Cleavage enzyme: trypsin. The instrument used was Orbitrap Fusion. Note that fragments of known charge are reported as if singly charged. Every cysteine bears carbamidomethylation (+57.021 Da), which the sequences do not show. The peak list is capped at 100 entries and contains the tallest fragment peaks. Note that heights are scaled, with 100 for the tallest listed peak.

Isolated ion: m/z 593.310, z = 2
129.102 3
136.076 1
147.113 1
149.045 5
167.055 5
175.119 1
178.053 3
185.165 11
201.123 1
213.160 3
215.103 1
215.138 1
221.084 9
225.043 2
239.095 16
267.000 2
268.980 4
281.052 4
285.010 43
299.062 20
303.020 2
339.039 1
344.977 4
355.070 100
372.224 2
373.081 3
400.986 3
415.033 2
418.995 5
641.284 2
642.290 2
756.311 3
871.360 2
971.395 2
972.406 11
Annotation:
129.102 → y1-H2O
372.224 → y3
215.103 → b2
147.113 → y1
Best candidate: VDIEQQTPQK, probable, 90%
Calculated mass: 1184.6037 Da
Share of listed intensity explained: 3%
Residues the ladder does not order: V1-D2, I3-T7, P8-Q9